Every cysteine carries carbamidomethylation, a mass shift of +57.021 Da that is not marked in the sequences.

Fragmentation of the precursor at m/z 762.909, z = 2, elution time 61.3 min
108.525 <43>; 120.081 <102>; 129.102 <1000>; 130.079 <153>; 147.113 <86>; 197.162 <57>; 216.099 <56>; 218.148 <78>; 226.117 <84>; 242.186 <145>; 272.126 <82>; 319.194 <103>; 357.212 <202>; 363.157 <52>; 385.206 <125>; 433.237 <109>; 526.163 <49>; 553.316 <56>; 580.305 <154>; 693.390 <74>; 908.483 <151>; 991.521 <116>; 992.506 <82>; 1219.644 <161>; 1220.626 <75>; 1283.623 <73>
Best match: LKDIM[Oxidation]TNIFNTAK
P(correct): 99%
Modified residues: oxidation on M5
Monoisotopic mass: 1523.8018 Da
Share of listed intensity explained: 69%
Bonds covered: 9 of 12
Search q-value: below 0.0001
Observed mass: 1523.803 Da
Ion assignments: 120.081: F immonium, 129.102: y1-H2O+, 147.113: y1+, 218.148: y2+, 242.186: b2+, 319.194: y3+, 357.212: b3+, 433.237: y4+, 580.305: y5+, 693.390: y6+, 908.483: y8+, 991.521: y9-CH4SO+, 1283.623: y11+

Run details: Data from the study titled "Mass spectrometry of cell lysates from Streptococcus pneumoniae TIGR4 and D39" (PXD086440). Organisms in this study: Streptococcus pneumoniae TIGR4 and Streptococcus pneumoniae D39. Recorded for this sample: strain: D39; genotype: wild type; material: cell lysate; extract: size-exclusion fractions 4-5, >10 kDa, SDS-PAGE band. The digest was prepared with trypsin. The peptides were measured on Q Exactive HF.